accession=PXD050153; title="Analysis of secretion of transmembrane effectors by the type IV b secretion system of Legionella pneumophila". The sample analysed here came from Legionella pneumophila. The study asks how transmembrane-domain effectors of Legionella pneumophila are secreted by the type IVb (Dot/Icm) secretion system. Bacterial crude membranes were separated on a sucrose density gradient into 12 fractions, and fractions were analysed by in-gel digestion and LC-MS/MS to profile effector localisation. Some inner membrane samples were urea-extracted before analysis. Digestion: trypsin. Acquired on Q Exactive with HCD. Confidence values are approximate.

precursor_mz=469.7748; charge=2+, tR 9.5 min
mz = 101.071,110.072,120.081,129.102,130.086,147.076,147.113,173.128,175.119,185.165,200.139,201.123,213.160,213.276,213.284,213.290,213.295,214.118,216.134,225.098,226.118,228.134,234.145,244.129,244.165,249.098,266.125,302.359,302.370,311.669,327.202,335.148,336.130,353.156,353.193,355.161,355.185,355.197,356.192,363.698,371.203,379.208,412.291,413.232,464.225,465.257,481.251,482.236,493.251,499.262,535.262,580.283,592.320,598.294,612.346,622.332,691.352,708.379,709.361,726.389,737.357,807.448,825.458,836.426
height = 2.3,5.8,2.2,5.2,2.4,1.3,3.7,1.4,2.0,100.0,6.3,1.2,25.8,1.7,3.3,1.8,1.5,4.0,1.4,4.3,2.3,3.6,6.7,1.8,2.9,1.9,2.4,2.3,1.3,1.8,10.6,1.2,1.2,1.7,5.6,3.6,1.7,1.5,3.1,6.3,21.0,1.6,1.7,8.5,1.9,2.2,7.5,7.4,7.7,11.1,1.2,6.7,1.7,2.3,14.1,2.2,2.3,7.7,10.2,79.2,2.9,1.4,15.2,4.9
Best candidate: LVNIQHSK
How sure: 99%
Molecular formula: C41H71N13O12; Monoisotopic mass: 937.5345 Da; Cleavages seen: 7 of 7; Protein: Large ribosomal subunit protein uL6 (rplF, Q5ZYM8); Order taken from the database: none
Annotated peaks:
  101.071 immonium Q
  110.072 immonium H
  129.102 y1-H2O
  130.086 y1-NH3
  147.113 y1
  185.165 a2
  200.139 int NI-CO
  213.160 b2
  214.118 int VN
  216.134 y2-H2O
  225.098 int HS
  228.134 int NI
  234.145 y2
  266.125 int QH
  327.202 b3
  335.148 int QHS-H2O
  353.156 int QHS
  353.193 y3-H2O
  355.185 y6-NH3^2
  356.192 int NIQ
  363.698 y6^2
  371.203 y3
  379.208 int IQH
  413.232 y7^2
  481.251 y4-H2O
  482.236 y4-NH3
  493.251 int NIQH
  499.262 y4
  612.346 y5
  708.379 y6-H2O
  709.361 y6-NH3
  726.389 y6
  807.448 y7-H2O
  825.458 y7